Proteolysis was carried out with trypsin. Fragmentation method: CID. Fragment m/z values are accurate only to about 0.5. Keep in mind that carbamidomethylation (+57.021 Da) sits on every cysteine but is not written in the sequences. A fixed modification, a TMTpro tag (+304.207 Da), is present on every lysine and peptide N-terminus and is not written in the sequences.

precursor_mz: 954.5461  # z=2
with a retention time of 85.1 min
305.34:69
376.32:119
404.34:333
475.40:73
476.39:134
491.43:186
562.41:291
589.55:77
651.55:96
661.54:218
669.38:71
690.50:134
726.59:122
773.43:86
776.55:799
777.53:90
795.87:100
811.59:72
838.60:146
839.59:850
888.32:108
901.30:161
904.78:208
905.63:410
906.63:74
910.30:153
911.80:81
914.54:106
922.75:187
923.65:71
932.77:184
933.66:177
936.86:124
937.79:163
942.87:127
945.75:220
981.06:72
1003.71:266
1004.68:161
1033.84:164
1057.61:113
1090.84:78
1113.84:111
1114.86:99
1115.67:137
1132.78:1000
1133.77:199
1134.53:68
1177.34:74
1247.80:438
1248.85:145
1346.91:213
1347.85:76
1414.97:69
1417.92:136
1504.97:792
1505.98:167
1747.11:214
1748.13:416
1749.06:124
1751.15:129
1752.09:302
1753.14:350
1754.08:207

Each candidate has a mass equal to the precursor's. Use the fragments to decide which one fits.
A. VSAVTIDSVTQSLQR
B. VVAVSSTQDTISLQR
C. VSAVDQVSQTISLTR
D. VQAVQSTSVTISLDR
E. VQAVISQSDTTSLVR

Result: C, VSAVDQVSQTISLTR. For the b and y ions, the match counts are 9 for A, 2 for B, 17 for C, 3 for D and 2 for E.

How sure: 0.99
Peaks accounted for: y4 = 476.39, y5 = 589.55, y6 = 690.50, y8 = 905.63, y9 = 1004.68, y10 = 1132.78, y11 = 1247.80, y12 = 1346.91, y13 = 1417.92, y14 = 1504.97, b1 = 404.34, b2 = 491.43, b3 = 562.41, b4 = 661.54, b5 = 776.55, b6 = 904.78, b7 = 1003.71, b8 = 1090.84, y10-NH3 = 1115.67, b11-H2O = 1414.97, a1 = 376.32, prec-H2O^2 = 945.75, b5 M+1 = 777.53, y8 M+1 = 906.63, y10 M+1 = 1133.77, y11 M+1 = 1248.85, y12 M+1 = 1347.85, y14 M+1 = 1505.98